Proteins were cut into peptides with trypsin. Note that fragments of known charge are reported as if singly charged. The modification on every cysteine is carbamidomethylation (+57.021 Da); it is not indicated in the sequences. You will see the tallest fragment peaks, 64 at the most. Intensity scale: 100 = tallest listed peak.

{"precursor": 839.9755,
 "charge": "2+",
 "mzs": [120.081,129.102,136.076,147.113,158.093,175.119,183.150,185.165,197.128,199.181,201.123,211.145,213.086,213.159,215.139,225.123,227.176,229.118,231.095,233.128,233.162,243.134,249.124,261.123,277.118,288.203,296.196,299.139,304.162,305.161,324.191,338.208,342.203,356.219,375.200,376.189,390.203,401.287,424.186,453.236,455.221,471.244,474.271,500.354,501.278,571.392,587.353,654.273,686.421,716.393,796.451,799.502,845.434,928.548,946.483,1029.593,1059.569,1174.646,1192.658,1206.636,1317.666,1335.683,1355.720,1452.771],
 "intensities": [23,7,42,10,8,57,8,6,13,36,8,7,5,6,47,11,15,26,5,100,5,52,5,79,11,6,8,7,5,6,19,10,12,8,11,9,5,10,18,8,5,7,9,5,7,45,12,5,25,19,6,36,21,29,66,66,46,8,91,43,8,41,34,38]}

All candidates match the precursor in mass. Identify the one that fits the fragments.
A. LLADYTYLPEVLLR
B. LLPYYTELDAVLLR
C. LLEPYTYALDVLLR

B, namely LLPYYTELDAVLLR. Matched ions (b and y): 6 for A, 13 for B and 8 for C.

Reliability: 99%
Fragment matches: y10+ = 1192.66; y9+ = 1029.59; y1+ = 175.12; y5+ = 571.39; Imm-Y = 136.08; y12+ = 1452.77; a2+ = 199.18; y7+ = 799.50; y11+ = 1355.72; y8+ = 928.55; y6+ = 686.42; internal-PYY = 424.19; b2+ = 227.18; y3+ = 401.29; y1-NH3+ = 158.09; y10-H2O+ = 1174.65; y2+ = 288.20; internal-PYYTE = 654.27; y4+ = 500.35